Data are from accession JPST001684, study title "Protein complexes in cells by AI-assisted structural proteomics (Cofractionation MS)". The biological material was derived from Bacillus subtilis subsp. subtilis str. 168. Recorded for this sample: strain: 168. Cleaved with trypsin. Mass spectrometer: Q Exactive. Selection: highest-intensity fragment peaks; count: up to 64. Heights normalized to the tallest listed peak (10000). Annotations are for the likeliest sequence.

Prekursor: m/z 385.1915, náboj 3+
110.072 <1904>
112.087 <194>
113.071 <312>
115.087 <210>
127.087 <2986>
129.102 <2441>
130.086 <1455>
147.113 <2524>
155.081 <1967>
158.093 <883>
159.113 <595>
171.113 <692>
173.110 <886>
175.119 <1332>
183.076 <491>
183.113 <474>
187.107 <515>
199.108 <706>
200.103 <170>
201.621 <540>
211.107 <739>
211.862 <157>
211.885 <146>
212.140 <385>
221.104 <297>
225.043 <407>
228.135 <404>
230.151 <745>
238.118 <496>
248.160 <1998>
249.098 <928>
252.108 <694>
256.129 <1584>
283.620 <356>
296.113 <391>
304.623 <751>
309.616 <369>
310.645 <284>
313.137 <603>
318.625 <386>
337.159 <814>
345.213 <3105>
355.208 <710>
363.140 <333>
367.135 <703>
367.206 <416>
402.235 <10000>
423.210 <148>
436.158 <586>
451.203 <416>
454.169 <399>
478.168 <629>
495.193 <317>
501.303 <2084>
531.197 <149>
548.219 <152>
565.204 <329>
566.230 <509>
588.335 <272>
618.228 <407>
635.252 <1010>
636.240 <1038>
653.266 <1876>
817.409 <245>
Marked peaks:
mz,ion
110.072,imm(H)
127.087,GP-28 internal
129.102,y1-18
130.086,y1-17
147.113,y1
155.081,GP internal
159.113,SV-28 internal
171.113,PT-28 internal
173.110,y3^2
183.076,b2-17
187.107,SV internal
199.108,PT internal
200.103,b2
201.621,y4^2
230.151,y2-18
238.118,GPT-18 internal
248.160,y2
252.108,HN internal
256.129,GPT internal
283.620,b5^2
318.625,b6-17^2
337.159,b3
345.213,y3
367.135,HND internal
402.235,y4
423.210,a4
451.203,b4
454.169,HNDS internal
495.193,QHND internal
501.303,y5
548.219,b5-18
566.230,b5
588.335,y6
635.252,b6-18
636.240,b6-17
653.266,b6
817.409,y8
Possible peptides: {"AQHNDSVGPTK": "firm, 99%"}
Modified residues: none; Theoretical neutral mass: 1152.5523 Da; Precursor error: +0.3 ppm; Taxon: Bacillus subtilis; Stretches of unproven order: A1-Q2